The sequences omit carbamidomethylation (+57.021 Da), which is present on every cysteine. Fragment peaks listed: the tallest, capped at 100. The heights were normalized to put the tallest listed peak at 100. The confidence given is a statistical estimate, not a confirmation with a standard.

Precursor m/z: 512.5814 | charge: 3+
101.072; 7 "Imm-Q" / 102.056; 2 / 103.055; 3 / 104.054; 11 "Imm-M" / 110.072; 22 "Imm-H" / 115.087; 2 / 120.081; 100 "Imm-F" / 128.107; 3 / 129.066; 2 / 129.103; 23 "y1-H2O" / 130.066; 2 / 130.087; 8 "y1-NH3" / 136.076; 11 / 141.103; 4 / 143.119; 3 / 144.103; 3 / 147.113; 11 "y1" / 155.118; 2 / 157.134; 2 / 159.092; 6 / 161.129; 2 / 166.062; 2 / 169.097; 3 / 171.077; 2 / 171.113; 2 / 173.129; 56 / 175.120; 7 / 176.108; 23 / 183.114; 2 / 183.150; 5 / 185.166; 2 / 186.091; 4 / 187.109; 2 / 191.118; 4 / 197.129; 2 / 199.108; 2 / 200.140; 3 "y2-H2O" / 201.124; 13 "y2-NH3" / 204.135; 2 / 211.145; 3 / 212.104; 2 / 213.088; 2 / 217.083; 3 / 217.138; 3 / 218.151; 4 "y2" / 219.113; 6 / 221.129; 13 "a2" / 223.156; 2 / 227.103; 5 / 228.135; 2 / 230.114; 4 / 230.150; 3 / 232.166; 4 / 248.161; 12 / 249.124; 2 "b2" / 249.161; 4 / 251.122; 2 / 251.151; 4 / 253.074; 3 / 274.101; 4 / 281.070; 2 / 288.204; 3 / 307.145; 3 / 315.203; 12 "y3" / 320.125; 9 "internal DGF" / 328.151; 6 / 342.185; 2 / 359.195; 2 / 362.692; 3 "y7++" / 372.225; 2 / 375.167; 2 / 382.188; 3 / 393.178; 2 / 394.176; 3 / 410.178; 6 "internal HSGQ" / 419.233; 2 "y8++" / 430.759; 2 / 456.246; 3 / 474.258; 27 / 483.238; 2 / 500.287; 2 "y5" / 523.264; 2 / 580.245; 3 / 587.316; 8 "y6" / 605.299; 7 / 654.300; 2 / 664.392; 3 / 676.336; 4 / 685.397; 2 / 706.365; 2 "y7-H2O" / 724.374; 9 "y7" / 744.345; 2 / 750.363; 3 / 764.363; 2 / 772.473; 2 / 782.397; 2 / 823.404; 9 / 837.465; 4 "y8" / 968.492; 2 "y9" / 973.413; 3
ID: FTDGFMIHSGQPAK
ID confidence: high
Chemical formula: C69H102N18O20S
Calculated monoisotopic mass: 1534.7238 Da
Explained intensity: 45%
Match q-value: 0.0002
Protein match: 40S ribosomal protein S3 (crp-10, Q7RV52)
Protein's organism: Neurospora crassa
Residues whose order the peaks leave open: F1-T2, D3-F5, G10-Q11

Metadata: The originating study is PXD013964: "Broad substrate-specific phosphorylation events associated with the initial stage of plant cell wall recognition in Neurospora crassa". Species sampled: Neurospora crassa. Sample conditions: strain: FGSC 2489; genotype: wild type; medium: Vogel's salts, pre-grown on 2% sucrose; treatment: cellobiose; dose: 0.5%; time: 2 minute. Enzymatic digestion was performed using trypsin. Acquisition instrument: Q Exactive.